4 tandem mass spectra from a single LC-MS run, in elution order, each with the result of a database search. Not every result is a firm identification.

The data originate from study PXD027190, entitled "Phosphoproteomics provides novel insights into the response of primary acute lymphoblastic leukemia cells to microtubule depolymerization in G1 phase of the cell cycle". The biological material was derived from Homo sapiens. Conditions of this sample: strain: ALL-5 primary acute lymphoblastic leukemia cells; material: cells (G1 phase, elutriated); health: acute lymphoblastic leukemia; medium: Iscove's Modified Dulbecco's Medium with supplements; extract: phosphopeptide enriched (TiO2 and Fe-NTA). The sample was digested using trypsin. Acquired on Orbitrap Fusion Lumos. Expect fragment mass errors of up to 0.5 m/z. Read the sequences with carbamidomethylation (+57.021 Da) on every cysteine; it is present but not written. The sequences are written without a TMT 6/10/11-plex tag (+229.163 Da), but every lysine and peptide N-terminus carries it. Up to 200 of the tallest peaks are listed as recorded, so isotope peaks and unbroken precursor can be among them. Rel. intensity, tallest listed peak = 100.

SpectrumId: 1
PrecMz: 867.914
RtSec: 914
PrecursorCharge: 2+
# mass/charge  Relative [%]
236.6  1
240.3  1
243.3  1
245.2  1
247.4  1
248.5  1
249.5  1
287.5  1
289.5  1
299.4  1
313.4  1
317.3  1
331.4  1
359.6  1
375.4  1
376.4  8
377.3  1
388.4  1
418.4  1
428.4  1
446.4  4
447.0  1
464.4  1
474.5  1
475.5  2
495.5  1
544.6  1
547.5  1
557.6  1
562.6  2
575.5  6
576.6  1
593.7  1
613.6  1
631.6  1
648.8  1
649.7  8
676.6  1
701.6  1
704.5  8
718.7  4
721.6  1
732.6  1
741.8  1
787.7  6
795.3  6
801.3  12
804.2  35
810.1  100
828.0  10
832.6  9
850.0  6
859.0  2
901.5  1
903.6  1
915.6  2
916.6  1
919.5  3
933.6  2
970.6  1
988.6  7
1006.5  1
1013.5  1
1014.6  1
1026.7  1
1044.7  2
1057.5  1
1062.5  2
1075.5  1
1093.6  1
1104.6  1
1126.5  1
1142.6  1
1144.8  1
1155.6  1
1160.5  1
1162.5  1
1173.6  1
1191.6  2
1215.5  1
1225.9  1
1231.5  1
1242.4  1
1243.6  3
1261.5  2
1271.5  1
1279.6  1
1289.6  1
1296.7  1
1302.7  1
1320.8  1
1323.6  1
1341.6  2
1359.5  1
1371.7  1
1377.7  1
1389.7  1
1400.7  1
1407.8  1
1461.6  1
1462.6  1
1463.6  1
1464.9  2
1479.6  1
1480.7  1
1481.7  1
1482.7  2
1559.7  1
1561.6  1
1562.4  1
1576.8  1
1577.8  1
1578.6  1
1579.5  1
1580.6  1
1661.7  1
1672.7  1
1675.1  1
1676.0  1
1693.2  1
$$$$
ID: SEEEQSS(ph)SSVK (0.90)
Modifications: phosphorylation on S7; Formula: C62[13C]8H118N15[15N]2O31P; Explained intensity: 24%; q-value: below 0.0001; From protein: Heterogeneous nuclear ribonucleoproteins C1/C2 (HNRNPC, P07910); Residues: 233-243
Labelled peaks: 376.4 y1; 377.3 y1 13C; 446.4 b2; 475.5 y2; 562.6 y3; 575.5 b3; 576.6 b3 13C; 649.7 y4; 704.5 b4; 718.7 y5-H3PO4; 832.6 b5; 859.0 parent-H2O++; 919.5 b6; 988.6 b7-H3PO4; 1243.6 b9-NH3; 1261.5 b10-H3PO4; 1320.8 y10-H3PO4; 1341.6 b10-H2O

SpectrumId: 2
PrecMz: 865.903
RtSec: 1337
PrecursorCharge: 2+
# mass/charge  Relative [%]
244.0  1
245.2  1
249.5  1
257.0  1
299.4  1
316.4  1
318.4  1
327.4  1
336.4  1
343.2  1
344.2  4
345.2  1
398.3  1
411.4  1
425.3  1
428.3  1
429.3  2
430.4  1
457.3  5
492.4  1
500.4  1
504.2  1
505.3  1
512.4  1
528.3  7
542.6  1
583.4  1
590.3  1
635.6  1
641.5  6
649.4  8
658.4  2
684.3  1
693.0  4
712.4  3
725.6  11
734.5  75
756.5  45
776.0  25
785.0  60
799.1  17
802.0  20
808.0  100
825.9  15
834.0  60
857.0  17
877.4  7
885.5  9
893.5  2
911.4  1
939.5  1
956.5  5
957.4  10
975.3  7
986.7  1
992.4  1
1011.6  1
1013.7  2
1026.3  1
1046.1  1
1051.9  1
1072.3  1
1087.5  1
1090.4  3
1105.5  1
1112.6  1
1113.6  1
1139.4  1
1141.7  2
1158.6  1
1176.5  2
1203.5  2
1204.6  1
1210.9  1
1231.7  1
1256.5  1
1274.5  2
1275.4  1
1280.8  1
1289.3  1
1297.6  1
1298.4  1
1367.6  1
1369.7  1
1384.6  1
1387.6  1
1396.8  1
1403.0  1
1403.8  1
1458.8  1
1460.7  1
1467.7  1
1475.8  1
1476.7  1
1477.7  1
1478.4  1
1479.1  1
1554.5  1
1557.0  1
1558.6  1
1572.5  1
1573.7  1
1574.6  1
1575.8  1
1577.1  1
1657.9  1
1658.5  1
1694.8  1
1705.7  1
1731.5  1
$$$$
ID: NLALDEAGQRS(ph)TM(ox) (0.70); alternatively NLALDEAGQRST(ph)M(ox) (0.30)
The site of the modification is ambiguous.
From protein: Plasma membrane ascorbate-dependent reductase CYBRD1 (CYBRD1, Q53TN4); Residues: 274-286
Labelled peaks under the best match: 344.2 b1; 429.3 a2; 457.3 b2; 528.3 b3; 641.5 b4; 649.4 b10++; 734.5 b12-H3PO4++; 756.5 b5; 857.0 parent-H2O++; 877.4 y8-H3PO4; 885.5 b6; 956.5 b7; 957.4 y8-H2O; 975.3 y8; 992.4 y9-H3PO4; 1013.7 b8; 1090.4 y9; 1105.5 y10-H3PO4; 1141.7 b9; 1176.5 y11-H3PO4; 1274.5 y11; 1275.4 y11 13C

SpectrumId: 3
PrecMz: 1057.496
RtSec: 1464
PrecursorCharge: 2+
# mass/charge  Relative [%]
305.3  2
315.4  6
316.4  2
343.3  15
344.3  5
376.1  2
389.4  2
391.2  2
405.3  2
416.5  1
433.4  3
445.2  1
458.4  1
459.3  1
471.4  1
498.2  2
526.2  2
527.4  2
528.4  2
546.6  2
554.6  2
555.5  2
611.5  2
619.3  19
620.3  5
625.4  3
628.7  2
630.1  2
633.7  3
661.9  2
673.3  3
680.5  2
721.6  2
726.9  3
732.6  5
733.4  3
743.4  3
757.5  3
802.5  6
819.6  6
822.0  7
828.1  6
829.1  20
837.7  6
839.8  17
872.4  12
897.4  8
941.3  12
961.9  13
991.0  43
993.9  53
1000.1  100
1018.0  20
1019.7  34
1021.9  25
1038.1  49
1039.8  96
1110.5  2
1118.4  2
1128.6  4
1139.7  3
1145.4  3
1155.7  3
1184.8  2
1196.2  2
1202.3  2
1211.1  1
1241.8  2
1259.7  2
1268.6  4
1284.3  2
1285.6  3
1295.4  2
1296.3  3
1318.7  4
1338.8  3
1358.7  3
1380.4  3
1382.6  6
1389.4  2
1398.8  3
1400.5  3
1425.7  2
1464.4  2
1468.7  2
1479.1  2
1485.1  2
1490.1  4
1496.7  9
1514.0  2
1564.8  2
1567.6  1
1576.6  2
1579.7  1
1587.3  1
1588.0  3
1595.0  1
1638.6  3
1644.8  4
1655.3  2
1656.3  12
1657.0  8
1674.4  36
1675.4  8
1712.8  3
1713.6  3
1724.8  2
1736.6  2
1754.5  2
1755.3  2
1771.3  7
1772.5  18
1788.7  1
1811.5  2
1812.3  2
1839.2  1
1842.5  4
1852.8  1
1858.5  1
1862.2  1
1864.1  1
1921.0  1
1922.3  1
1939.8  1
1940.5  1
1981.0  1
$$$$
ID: IPSTENSS(ph)QEISVEER (0.70); alternatively IPSTENS(ph)SQEISVEER (0.25)
The site of the modification is ambiguous.
From protein: Msx2-interacting protein (SPEN, Q96T58); Residues: 2405-2420
Labelled peaks under the best match: 343.3 b1; 619.3 y5; 620.3 y5 13C; 941.3 b7-NH3; 1145.4 y10-H3PO4; 1284.3 b10-H3PO4; 1382.6 b10; 1576.6 y14-H3PO4; 1674.4 y14; 1675.4 y14 13C; 1712.8 b14-H3PO4; 1713.6 b14-H3PO4 13C

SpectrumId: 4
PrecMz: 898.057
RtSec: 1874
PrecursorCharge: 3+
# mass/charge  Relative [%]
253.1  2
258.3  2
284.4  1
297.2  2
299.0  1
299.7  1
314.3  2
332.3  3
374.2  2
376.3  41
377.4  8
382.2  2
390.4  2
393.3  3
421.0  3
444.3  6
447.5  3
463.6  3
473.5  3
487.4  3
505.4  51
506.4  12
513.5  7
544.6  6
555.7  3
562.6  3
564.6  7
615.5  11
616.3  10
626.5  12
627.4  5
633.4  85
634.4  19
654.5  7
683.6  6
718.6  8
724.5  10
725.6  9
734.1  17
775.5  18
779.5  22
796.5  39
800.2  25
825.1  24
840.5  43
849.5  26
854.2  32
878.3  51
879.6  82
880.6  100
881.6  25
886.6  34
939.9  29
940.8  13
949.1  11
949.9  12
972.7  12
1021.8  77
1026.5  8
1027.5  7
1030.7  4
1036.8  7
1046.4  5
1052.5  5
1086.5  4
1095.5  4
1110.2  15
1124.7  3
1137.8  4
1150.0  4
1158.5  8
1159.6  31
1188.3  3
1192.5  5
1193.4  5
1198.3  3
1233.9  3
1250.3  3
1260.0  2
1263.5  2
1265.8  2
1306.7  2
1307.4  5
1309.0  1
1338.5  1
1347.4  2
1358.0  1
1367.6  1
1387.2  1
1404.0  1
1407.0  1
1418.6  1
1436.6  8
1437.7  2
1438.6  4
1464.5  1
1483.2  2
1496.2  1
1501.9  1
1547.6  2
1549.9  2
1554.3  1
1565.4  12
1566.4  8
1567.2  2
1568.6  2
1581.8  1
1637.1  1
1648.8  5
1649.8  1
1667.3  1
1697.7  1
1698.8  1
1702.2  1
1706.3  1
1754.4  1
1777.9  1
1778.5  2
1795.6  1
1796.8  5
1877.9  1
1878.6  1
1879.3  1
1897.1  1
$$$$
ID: LTS(ph)IGS(ph)DEDEETETYQEK (0.95); alternatively LT(ph)SIGS(ph)DEDEETETYQEK (0.05)
The site of the modification is ambiguous.
Modifications: phosphorylation on S3 and phosphorylation on S6; Formula: C101[13C]8H174N22[15N]2O50P2; Explained intensity: 63%; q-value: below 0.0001; From protein: Solute carrier family 12 member 6 (SLC12A6, Q9UHW9); Residues: 1027-1044
Labelled peaks under the best match: 376.3 y1; 377.4 y1 13C; 444.3 b2; 487.4 y2-H2O; 505.4 y2; 506.4 y2 13C; 513.5 b3-H3PO4; 564.6 y7++; 615.5 y3-H2O; 626.5 b4-H3PO4; 627.4 b4-H3PO4 13C; 633.4 y3; 634.4 y3 13C; 654.5 b9++; 683.6 b5-H3PO4; 718.6 b10++; 724.5 b4; 734.1 b11-H3PO4++; 779.5 y4-NH3; 796.5 y4; 825.1 b12-H2O++; 849.5 b13-H3PO4++; 879.6 y5-H2O; 880.6 y5-NH3; 881.6 y5-NH3 13C; 939.9 b14-H2O++; 949.1 b14++; 1021.8 b15-H2O++; 1026.5 y6; 1030.7 b15++; 1110.2 b17-H3PO4++; 1150.0 b17-H2O++; 1192.5 b8; 1193.4 b8 13C; 1307.4 b9; 1436.6 b10; 1437.7 b10 13C; 1568.6 b12-H3PO4; 1697.7 b13-H3PO4